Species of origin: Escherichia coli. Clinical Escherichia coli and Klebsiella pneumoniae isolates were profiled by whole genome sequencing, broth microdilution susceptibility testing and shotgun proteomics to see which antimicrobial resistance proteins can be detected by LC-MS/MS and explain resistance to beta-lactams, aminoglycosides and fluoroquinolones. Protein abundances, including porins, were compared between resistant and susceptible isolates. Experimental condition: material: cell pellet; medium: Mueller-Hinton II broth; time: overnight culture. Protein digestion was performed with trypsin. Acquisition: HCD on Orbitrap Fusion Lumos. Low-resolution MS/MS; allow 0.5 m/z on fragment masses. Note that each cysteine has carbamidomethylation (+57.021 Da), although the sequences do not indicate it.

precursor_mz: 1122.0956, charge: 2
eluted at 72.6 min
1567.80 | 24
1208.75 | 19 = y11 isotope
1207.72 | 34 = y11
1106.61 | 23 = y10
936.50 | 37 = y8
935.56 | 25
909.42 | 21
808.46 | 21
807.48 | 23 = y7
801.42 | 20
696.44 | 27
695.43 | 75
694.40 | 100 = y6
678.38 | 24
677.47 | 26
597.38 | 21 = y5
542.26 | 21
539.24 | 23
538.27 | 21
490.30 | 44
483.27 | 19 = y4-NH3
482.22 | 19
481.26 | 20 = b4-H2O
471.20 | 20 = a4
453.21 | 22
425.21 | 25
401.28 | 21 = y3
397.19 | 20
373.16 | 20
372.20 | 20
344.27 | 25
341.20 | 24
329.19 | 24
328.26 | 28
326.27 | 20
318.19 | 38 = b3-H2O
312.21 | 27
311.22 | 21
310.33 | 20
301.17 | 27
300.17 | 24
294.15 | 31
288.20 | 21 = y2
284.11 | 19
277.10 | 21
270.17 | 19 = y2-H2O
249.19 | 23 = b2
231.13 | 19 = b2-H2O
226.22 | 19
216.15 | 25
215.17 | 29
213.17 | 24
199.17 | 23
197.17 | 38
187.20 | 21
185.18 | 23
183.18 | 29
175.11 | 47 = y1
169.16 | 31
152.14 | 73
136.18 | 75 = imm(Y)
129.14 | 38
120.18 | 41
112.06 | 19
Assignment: FTSYIGM(ox)GYTAVQ(deam)LPPVILR
Confidence: 0.90
Close rivals: none found
Modified residues: oxidation on M7 and deamidation on Q13
Theoretical neutral mass: 2242.1708 Da
Mass error: +2.6 ppm
Matched intensity: 32%
Bond coverage: 10 of 19
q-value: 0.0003
Source protein: Glycine dehydrogenase (decarboxylating) (gcvP, Q8XD33)
Neutral mass: 2242.177 Da
Stretches of unproven order: F1-T2, S3-Y9, A11-V12, P16-V17